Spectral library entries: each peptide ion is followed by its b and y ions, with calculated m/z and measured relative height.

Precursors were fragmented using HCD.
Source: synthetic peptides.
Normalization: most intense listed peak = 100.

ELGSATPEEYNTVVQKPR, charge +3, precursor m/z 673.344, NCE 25
243.134 7 b2
272.172 4 y2
300.155 1 b3
314.200 1 y5^2+
387.187 1 b4
400.267 2 y3
471.280 1 y8^2+
528.325 3 y4
552.812 1 y9^2+
559.272 1 b6
617.333 2 y10^2+
627.394 5 y5
681.854 3 y11^2+
726.462 1 y6
730.381 100 y12^2+
780.904 41 y13^2+
816.423 19 y14^2+
827.510 2 y7
859.939 7 y15^2+
888.450 52 y16^2+
941.553 3 y8
944.992 1 y17^2+
1104.616 2 y9
1233.659 1 y10
1459.754 2 y12

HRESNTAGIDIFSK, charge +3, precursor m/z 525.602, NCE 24
147.113 12 y1
234.145 15 y2
312.646 15 b5^2+
361.708 4 y6^2+
363.170 79 b6^2+
381.213 9 y3
398.688 98 b7^2+
425.737 3 y8^2+
427.199 30 b8^2+
476.261 5 y9^2+
483.741 12 b9^2+
494.297 15 y4
541.255 36 b10^2+
597.797 12 b11^2+
609.324 36 y5
624.285 9 b5
671.331 8 b12^2+
714.847 3 b13^2+
722.408 11 y6
725.333 7 b6
779.430 100 y7
796.370 8 b7
850.467 27 y8
853.391 6 b8
951.515 4 y9

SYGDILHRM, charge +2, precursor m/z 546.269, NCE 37
150.058 1 y1
251.103 22 b2
278.655 2 y4^2+
306.159 15 y2
308.124 7 b3
335.197 3 y5^2+
392.710 3 y6^2+
421.221 8 y7^2+
423.151 11 b4
443.218 34 y3
471.743 1 b8^2+
502.753 4 y8^2+
556.302 51 y4
669.386 50 y5
784.413 16 y6
841.435 100 y7
1004.498 3 y8

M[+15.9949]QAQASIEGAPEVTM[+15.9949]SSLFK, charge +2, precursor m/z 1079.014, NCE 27
276.101 22 b2
347.138 28 b3
475.197 20 b4
546.234 27 b5
633.266 5 b6
746.350 9 b7
829.412 18 y7
875.393 12 b8
932.414 9 b9
1003.451 26 b10
1154.576 100 y10
1225.613 14 y11
1282.635 46 y12
1328.615 3 b13
1411.677 48 y13
1524.761 18 y14
1611.793 25 y15
1682.831 16 y16

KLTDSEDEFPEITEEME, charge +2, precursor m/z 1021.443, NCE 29
148.060 31 y1
279.101 40 y2
408.144 9 y3
458.261 7 b4
545.293 6 b5
581.767 7 b10^2+
638.234 10 y5
646.288 12 b11^2+
674.336 22 b6
702.830 8 b12^2+
753.354 11 b13^2+
789.362 10 b7
918.405 27 b8
977.413 36 y8
1065.474 100 b9
1124.482 9 y9
1291.569 26 b11
1404.653 23 b12

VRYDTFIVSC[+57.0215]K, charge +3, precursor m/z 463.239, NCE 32
147.113 36 y1
247.126 4 y4^2+
256.177 3 b2
307.143 45 y2
394.175 85 y3
419.240 4 b3
493.244 100 y4
534.267 38 b4
606.328 40 y5
635.315 65 b5
782.383 78 b6
895.467 9 b7

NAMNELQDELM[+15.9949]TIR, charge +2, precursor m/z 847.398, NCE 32
175.119 39 y1
186.087 85 b2
288.203 16 y2
317.128 72 b3
389.251 30 y3
431.171 13 b4
536.286 28 y4
560.213 36 b5
649.370 28 y5
778.413 37 y6
801.356 5 b7
893.440 86 y7
1021.498 100 y8
1134.582 67 y9
1263.625 33 y10
1377.668 51 y11
1508.708 12 y12